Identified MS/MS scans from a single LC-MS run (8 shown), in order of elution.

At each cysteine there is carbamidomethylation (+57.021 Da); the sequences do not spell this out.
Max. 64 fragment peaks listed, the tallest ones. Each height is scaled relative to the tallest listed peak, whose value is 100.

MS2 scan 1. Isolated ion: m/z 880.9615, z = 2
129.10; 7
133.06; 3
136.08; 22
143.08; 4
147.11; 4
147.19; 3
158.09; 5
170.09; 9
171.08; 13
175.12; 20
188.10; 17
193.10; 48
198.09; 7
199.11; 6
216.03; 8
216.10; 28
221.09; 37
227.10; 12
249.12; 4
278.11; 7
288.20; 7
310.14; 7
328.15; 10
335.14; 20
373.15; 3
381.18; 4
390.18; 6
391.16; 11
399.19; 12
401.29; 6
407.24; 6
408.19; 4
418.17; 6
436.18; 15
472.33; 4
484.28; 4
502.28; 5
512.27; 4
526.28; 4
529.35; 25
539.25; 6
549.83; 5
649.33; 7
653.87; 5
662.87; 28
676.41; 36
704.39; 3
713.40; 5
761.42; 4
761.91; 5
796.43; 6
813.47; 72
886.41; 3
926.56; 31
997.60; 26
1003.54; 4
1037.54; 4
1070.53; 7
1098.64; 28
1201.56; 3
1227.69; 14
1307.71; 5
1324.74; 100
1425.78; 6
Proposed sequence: GYNTPETAIHFGAILR with an M+1 precursor
Confidence in the match: 0.99
PTMs: none; Matched intensity: 85%; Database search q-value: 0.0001; Taxon: Echinococcus multilocularis; Observed mass: 1759.908 Da (M+1 peak)
Annotation: imm(Y) (136.08); y1-NH3 (158.09); y1 (175.12); int NT-CO (188.10); a2 (193.10); int NT-H2O (198.09); int TP (199.11); int NT (216.10); b2 (221.09); int PE (227.10); int YN (278.11); y2 (288.20); int TPE-H2O (310.14); int TPE (328.15); b3 (335.14); int PETA (399.19); y3 (401.29); a4 (408.19); b4-H2O (418.17); b4 (436.18); y4 (472.33); int PETAI (512.27); y5 (529.35); y10^2 (549.83); int PETAIH (649.33); y12-H2O^2 (653.87); y12^2 (662.87); y6 (676.41); y13-H2O^2 (704.39); y13^2 (713.40); y14-H2O^2 (761.42); y14-H2O^2 iso1 (761.91); y7 (813.47); y8 (926.56); y9 (997.60); y10 (1098.64); y11 (1227.69); y12-NH3 (1307.71); y12 (1324.74); y13 (1425.78)

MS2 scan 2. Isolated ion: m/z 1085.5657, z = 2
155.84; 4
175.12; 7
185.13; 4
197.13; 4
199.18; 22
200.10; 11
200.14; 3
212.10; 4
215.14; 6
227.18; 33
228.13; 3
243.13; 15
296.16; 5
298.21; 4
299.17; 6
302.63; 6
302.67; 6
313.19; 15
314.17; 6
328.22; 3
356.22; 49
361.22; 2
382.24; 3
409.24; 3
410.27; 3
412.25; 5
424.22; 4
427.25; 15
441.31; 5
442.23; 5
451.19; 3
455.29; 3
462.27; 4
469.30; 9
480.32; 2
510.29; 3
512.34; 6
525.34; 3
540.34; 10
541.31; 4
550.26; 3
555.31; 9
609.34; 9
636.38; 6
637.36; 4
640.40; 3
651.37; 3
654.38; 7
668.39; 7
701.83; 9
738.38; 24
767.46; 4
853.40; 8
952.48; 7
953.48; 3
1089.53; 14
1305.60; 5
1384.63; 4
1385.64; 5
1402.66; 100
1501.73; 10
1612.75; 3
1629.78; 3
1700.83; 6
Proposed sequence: LLEIAQVPSEHVDEFTSVR with an M+1 precursor
Confidence in the match: 0.99
PTMs: none; Matched intensity: 85%; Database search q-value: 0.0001; Taxon: Echinococcus multilocularis; Observed mass: 2169.117 Da (M+1 peak)
Annotation: y1 (175.12); int IA (185.13); int VP (197.13); a2 (199.18); int AQ (200.10); int QV-CO (200.14); int LE-CO (215.14); b2 (227.18); int QV (228.13); int LE (243.13); int EIA-H2O (296.16); int AQV (299.17); int IAQ (313.19); int EIA (314.17); a3 (328.22); b3 (356.22); y3 (361.22); int IAQV (412.25); int LEIA (427.25); a4 (441.31); int EIAQ (442.23); int PSEH (451.19); y4 (462.27); b4 (469.30); a5 (512.34); b5 (540.34); int PSEHV (550.26); y5 (609.34); a6 (640.40); b6-NH3 (651.37); b6 (668.39); y12^2 (701.83); y6 (738.38); b7 (767.46); y7 (853.40); y8 (952.48); y9 (1089.53); y11 (1305.60); y12-NH3 (1385.64); y12 (1402.66); y13 (1501.73); y14-NH3 (1612.75); y14 (1629.78); y15 (1700.83)

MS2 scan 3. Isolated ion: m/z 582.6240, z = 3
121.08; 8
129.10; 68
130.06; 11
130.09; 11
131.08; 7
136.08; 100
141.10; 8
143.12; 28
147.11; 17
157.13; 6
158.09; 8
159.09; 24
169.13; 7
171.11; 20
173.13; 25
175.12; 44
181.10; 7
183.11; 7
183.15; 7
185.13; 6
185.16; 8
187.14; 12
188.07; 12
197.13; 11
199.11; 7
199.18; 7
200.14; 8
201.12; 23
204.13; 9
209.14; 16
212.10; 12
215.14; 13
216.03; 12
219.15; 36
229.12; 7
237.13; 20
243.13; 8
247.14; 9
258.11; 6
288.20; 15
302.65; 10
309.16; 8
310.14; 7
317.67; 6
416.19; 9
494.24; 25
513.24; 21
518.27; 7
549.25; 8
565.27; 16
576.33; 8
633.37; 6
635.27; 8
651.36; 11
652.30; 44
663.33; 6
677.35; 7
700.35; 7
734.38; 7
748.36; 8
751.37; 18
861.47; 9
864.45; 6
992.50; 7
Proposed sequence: FVPTEGSYLVSAGFDR with an M+1 precursor
Confidence in the match: 0.90
PTMs: none; Matched intensity: 33%; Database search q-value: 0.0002; Taxon: Echinococcus multilocularis; Observed mass: 1744.850 Da (M+1 peak)
Annotation: imm(Y) (136.08); y1-NH3 (158.09); y1 (175.12); a2 (219.15); b2 (247.14); y4 (494.24); y5 (565.27); y6-NH3 (635.27); y6 (652.30); y7 (751.37)

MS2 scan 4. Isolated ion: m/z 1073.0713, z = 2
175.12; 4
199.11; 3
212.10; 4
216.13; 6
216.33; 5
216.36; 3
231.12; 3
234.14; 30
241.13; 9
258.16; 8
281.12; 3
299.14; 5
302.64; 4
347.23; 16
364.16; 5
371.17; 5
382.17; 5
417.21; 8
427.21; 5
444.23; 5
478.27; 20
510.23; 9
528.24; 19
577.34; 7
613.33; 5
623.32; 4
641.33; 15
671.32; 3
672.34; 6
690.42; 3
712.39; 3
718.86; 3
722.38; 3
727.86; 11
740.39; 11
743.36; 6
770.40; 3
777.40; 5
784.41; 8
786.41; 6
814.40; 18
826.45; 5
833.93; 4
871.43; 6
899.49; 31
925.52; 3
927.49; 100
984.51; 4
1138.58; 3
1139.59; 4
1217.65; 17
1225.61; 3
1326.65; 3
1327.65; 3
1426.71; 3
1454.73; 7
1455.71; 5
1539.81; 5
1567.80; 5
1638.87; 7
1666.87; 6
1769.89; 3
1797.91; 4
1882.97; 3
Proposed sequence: TRWPMAAIPGGSTQLVMLSK with an M+1 precursor
Confidence in the match: 0.99
PTMs: none; Matched intensity: 75%; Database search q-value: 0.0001; Taxon: Echinococcus multilocularis; Observed mass: 2144.128 Da (M+1 peak)
Annotation: int PGG (212.10); y2-H2O (216.13); int VM (231.12); y2 (234.14); b2-NH3 (241.13); b2 (258.16); int PGGS (299.14); y3 (347.23); int PMAA (371.17); b3-NH3 (427.21); b3 (444.23); y4 (478.27); int PGGSTQ (528.24); y5 (577.34); b5 (672.34); y6 (690.42); b14-H2O^2 (718.86); b14^2 (727.86); b6 (743.36); b15^2 (784.41); a7 (786.41); b7 (814.40); b16^2 (833.93); a8 (899.49); b8 (927.49); b11 (1138.58); y12 (1217.65); b12 (1225.61); b13 (1326.65); b13 iso1 (1327.65); b14 (1454.73); a15 (1539.81); b15 (1567.80); a16 (1638.87); b16 (1666.87); b17 (1797.91)

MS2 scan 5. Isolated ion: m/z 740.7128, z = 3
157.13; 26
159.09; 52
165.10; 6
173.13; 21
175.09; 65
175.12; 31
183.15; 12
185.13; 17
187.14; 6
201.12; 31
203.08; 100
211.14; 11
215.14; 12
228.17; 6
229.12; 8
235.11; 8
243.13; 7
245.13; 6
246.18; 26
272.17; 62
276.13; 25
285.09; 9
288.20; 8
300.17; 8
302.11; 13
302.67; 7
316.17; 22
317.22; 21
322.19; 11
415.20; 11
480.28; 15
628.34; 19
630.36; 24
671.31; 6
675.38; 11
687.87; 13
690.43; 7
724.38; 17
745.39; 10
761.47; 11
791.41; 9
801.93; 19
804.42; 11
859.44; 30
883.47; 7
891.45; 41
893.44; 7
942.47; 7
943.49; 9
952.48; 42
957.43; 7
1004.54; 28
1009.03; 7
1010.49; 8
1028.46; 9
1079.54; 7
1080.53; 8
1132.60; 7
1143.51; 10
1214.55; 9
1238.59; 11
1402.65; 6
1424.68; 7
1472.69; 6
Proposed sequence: MAIWDLDDGGRLDAPLYAVK with an M+1 precursor
Confidence in the match: 0.99
PTMs: none; Matched intensity: 55%; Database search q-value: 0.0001; Taxon: Echinococcus multilocularis; Observed mass: 2219.117 Da (M+1 peak)
Annotation: int AI-CO (157.13); imm(W) (159.09); a2 (175.09); int PL-CO (183.15); int AI (185.13); int DL-CO (201.12); b2 (203.08); int PL (211.14); y2-H2O (228.17); int DL (229.12); int YA (235.11); y2 (246.18); int IW (300.17); int WD (302.11); b3 (316.17); y3 (317.22); int IWD (415.20); y4 (480.28); y12^2 (630.36); y13^2 (687.87); y14^2 (745.39); y15^2 (801.93); y16^2 (859.44); y17^2 (952.48); y18^2 (1009.03)

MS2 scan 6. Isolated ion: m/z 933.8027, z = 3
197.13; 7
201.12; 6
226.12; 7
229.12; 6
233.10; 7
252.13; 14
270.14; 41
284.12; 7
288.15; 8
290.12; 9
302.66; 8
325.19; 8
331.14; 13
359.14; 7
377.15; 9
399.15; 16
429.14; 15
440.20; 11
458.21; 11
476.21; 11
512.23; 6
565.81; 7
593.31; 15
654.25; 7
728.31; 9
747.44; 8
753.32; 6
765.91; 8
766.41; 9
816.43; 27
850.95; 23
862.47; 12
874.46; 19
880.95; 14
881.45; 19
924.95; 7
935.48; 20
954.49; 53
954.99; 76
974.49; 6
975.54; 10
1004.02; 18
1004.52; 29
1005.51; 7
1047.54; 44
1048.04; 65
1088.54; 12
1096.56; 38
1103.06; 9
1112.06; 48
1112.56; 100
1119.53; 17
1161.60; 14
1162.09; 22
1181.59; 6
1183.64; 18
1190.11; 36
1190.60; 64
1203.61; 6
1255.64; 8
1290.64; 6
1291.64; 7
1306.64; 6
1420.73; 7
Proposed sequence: VSTMGVESVFETGCIGLRPVFGPMAR with an M+2 precursor
Confidence in the match: 0.90
PTMs: only the fixed ones; Matched intensity: 68%; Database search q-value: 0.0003; Taxon: Echinococcus multilocularis; Observed mass: 2798.386 Da (M+2 peak)
Annotation: y4-NH3^2 (229.12); b3-H2O (270.14); b3 (288.15); int TMG (290.12); int GCI (331.14); int STMG (377.15); b5-H2O (458.21); b5 (476.21); y14^2 (765.91); y14^2 iso1 (766.41); y15^2 (816.43); y8 (874.46); y16^2 (880.95); y16^2 iso1 (881.45); y17^2 (954.49); y17^2 iso1 (954.99); y18^2 (1004.02); y18^2 iso1 (1004.52); y19^2 (1047.54); y19^2 iso1 (1048.04); y20-H2O^2 (1103.06); y20^2 (1112.06); y20^2 iso1 (1112.56); y21^2 (1161.60); y22-NH3^2 (1181.59); y11-NH3 (1183.64); y22^2 (1190.11); y22^2 iso1 (1190.60); y23^2 (1255.64)

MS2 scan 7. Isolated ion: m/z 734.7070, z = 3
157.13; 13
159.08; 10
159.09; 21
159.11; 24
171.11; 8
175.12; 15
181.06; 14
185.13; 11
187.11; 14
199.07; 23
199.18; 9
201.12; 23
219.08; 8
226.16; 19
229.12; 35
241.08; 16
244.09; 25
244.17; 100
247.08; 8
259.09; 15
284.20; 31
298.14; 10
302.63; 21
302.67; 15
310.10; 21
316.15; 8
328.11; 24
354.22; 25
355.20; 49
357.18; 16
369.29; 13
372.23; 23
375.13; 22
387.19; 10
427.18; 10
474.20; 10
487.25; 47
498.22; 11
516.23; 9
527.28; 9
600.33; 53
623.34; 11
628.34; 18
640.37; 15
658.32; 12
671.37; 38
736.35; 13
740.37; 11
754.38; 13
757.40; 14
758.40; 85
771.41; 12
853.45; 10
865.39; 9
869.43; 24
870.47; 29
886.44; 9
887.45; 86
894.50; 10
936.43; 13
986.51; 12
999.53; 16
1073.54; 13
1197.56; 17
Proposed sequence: LGLINEMVEESVESALDQPK with an M+1 precursor
Confidence in the match: 0.99
PTMs: none; Matched intensity: 75%; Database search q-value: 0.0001; Taxon: Echinococcus multilocularis; Observed mass: 2201.099 Da (M+1 peak)
Annotation: int AL-CO (157.13); int SA (159.08); int SV-CO (159.11); b2 (171.11); int AL (185.13); int SV (187.11); int VE-CO (201.12); y2-H2O (226.16); int VE (229.12); int EE-H2O (241.08); int NE (244.09); y2 (244.17); int EE (259.09); b3 (284.20); int ESV-H2O (298.14); int ESV (316.15); y3-H2O (354.22); y3-NH3 (355.20); int INE (357.18); y3 (372.23); int NEM (375.13); int VESA (387.19); int NEMV (474.20); y4 (487.25); y5 (600.33); b6-NH3 (623.34); b6 (640.37); y6 (671.37); b7-NH3 (754.38); y7 (758.40); b7 (771.41); b8-NH3 (853.45); y8-H2O (869.43); b8 (870.47); y8 (887.45); y9 (986.51); b9 (999.53); y10 (1073.54); b11-H2O (1197.56)

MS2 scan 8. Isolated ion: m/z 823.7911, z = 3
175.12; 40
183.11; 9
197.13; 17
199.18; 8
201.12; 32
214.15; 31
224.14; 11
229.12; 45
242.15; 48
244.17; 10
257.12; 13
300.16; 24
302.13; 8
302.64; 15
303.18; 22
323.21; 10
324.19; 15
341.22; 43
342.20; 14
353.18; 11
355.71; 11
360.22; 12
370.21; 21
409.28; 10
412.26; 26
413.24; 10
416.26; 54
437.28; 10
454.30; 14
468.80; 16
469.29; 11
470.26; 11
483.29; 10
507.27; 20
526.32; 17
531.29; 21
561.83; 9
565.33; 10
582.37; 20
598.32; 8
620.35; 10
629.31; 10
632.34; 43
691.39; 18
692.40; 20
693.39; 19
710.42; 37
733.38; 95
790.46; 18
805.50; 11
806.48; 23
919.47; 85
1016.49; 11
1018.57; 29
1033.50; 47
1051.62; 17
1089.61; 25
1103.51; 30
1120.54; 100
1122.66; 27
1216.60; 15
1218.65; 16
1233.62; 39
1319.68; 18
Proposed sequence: QLVIQQIIDALLSNWTTDIQR with an M+1 precursor
Confidence in the match: 0.99
PTMs: none; Matched intensity: 75%; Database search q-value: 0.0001; Taxon: Echinococcus multilocularis; Observed mass: 2468.351 Da (M+1 peak)
Annotation: y1 (175.12); int LS-H2O (183.11); int LS (201.12); a2 (214.15); b2-H2O (224.14); int ID (229.12); b2 (242.15); int QQ (257.12); int IDA (300.16); y2 (303.18); b3-H2O (323.21); b3-NH3 (324.19); b3 (341.22); int IID (342.20); int IQQ (370.21); int IIDA (413.24); y3 (416.26); b4-NH3 (437.28); b4 (454.30); int QIID (470.26); int IQQI (483.29); y4 (531.29); b5-NH3 (565.33); b5 (582.37); y5 (632.34); b6-H2O (692.40); b6-NH3 (693.39); b6 (710.42); y6 (733.38); b7-H2O (805.50); b7-NH3 (806.48); y7 (919.47); y8-NH3 (1016.49); y8 (1033.50); b9 (1051.62); y9-NH3 (1103.51); y9 (1120.54); y10-NH3 (1216.60); y10 (1233.62)

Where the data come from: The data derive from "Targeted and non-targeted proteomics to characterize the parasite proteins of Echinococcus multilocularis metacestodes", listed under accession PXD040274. Sample origin: Echinococcus multilocularis. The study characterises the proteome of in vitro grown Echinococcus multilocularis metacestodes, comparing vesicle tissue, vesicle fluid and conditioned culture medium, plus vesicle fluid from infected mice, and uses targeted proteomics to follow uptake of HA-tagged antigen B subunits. Conditions of this sample: material: metacestode vesicle tissue; method: nanoLC C18, Q Exactive, data-dependent label-free. Peptides were generated by digestion with trypsin. Fragmented using HCD.